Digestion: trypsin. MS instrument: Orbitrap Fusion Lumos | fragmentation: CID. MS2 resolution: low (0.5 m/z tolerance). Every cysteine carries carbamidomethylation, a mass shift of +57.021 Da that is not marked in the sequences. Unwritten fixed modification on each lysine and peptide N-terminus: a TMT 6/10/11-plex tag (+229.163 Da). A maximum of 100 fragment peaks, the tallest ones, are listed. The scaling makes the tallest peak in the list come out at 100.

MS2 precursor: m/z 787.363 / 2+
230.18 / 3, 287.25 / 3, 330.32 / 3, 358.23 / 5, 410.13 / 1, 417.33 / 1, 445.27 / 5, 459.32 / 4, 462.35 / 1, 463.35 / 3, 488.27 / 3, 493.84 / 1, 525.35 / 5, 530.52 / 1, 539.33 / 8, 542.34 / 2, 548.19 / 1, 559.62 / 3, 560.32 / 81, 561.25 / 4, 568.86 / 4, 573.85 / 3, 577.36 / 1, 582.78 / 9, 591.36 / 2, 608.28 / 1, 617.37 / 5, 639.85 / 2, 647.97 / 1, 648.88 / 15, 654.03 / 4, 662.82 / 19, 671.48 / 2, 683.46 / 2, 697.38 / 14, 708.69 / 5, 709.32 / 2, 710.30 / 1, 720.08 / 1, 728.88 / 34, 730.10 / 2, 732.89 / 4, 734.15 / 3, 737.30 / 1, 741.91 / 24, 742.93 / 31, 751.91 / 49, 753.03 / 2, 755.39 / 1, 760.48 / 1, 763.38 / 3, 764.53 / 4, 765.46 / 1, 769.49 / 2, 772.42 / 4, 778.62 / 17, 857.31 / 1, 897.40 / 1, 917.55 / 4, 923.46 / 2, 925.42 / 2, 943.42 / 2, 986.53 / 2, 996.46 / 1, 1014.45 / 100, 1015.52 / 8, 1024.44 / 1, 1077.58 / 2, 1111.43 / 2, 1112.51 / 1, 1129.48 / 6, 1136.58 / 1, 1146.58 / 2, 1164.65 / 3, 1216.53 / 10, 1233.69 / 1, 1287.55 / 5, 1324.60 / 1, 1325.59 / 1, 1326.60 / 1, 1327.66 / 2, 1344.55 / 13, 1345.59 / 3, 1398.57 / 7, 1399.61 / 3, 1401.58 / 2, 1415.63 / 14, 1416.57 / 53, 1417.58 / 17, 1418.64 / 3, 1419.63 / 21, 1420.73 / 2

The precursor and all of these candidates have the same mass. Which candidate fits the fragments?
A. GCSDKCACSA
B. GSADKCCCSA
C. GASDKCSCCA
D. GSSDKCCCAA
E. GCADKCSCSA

The answer is C. The matched b and y ions number 6 for A, 11 for B, 19 for C, 3 for D and 3 for E.

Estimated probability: 99%
Fragment matches: y3+ 410.13, y6+ 1014.45, y7+ 1129.48, y8+ 1216.53, y9+ 1287.55, b1+ 287.25, b2+ 358.23, b3+ 445.27, b4+ 560.32, b5+ 917.55, b6+ 1077.58, b7+ 1164.65, b7++ 582.78, b8++ 662.82, b9++ 742.93, y7-H2O+ 1111.43, b7-H2O+ 1146.58, a2+ 330.32, precursor-H2O++ 778.62, b4+ isotope 561.25, y6+ isotope 1015.52